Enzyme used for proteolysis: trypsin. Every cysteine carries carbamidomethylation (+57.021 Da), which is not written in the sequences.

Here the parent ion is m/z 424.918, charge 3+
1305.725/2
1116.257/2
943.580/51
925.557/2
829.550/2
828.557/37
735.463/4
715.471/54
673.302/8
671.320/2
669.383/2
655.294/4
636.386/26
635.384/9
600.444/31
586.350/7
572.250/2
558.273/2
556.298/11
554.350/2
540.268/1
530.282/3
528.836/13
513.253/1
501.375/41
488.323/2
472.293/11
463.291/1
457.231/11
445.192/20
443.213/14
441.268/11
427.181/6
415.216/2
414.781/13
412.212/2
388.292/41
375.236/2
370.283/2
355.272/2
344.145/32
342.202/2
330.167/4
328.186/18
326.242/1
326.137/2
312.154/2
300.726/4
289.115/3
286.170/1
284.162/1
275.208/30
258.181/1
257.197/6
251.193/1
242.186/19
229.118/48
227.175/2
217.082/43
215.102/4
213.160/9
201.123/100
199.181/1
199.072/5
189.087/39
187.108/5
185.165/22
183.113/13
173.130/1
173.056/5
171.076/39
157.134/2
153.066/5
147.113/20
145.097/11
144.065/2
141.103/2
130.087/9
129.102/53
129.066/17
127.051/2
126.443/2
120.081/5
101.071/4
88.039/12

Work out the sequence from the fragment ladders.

Precursor record: m/z 424.918 | charge 3+ | neutral mass 1271.732 Da.

The y series is read from the C-terminus and starts from water plus a proton (19.018):
y1 147.113: +128.095 = K
y2 275.208: +128.095 = K
y3 388.292: +113.084 = L/I
y4 501.375: +113.083 = L/I
y5 600.444: +99.069 = V
y6 715.471: +115.027 = D
y7 828.557: +113.086 = L/I
y8 943.580: +115.023 = D
Step from the last y ion to MH+: 329.16 = a stretch of undetermined residues

Stepping through the b ions from the N-terminus, beginning from a proton (1.007):
b2 217.082: +216.075 = tentatively D + T, or E + S, order unknown
b3 330.167: +113.085 = L/I
b4 445.192: +115.025 = D
b5 558.273: +113.081 = L/I
b6 673.302: +115.029 = D

What the steps support is [gap 216.075]LDLDVLLKK; they leave the rest open. L stands for leucine or isoleucine, which have the same mass.

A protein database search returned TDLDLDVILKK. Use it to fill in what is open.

216.075 = TD (calculated 216.075)
The whole peptide comes to 1271.734 Da, against 1271.732 measured.

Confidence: 99%
Assigned peaks:
Imm-D	88.039
y1-H2O	129.102
y1-NH3	130.087
y1	147.113
int. VI-CO	185.165
int. DV-CO	187.108
a2	189.087
b2-H2O	199.072
int. IL-CO	199.181
int. DL-CO	201.123
int. VI	213.160
int. DV	215.102
b2	217.082
int. IL	227.175
int. DL	229.118
int. LK	242.186
y4++	251.193
y2-H2O	257.197
y2-NH3	258.181
y2	275.208
y5++	300.726
b3-H2O	312.154
int. VIL	326.242
int. LDV	328.186
b3	330.167
int. LDL	342.202
int. DLD	344.145
int. ILK	355.272
y3-H2O	370.283
y3	388.292
y7++	414.781
b4-H2O	427.181
int. LDVI	441.268
int. DLDV	443.213
b4	445.192
int. DLDL	457.231
y8-H2O++	463.291
y8++	472.293
y4	501.375
y9++	528.836
a5	530.282
b5-H2O	540.268
b5	558.273
y10++	586.350
y5	600.444
b6-H2O	655.294
b6	673.302
y6	715.471
y7	828.557
y8	943.580